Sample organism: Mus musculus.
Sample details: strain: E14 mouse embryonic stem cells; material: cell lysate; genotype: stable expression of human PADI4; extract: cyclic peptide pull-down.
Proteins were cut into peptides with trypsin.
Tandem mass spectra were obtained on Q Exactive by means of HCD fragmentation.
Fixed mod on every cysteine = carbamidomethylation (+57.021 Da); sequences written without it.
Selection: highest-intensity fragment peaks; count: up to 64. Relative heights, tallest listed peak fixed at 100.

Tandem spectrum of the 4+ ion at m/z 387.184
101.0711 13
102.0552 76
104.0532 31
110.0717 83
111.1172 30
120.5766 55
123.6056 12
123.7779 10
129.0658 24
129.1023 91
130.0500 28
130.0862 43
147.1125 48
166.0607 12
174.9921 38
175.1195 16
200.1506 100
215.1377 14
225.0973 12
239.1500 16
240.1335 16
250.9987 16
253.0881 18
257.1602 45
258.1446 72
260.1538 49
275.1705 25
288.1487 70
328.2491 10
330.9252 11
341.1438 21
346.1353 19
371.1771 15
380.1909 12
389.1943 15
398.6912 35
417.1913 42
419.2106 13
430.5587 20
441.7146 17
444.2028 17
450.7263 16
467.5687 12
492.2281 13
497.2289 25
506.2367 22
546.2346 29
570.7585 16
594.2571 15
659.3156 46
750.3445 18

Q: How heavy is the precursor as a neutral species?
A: Using (m/z − 1.00728) × 4, the mass is 1544.707 Da.

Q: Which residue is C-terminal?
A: Lysine, symbol K.

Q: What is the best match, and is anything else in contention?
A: RMEELHSQEMQK
Confidence in the match: 99%

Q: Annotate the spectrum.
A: imm(Q) = 101.0711; imm(E) = 102.0552; imm(M) = 104.0532; imm(H) = 110.0717; y1-H2O = 129.1023; y1-NH3 = 130.0862; y1 = 147.1125; internal HS = 225.0973; y2-H2O = 257.1602; y2-NH3 = 258.1446; a2 = 260.1538; y2 = 275.1705; b2 = 288.1487; internal ELH = 380.1909; a3 = 389.1943; b6(2+) = 398.6912; b3 = 417.1913; y7(2+) = 444.2028; b8-H2O(2+) = 497.2289; b8(2+) = 506.2367; b4 = 546.2346; b9(2+) = 570.7585; b5 = 659.3156; y6 = 750.3445

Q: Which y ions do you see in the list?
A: y1, y2, y6 and y7.

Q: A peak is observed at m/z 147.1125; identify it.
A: m/z 147.1125 represents y1, namely the last residue (K), charge 1+.

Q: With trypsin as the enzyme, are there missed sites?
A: The chain stayed uncut after R1, which makes 1.

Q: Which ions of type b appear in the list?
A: b2, b3, b4, b5, b6, b8 and b9.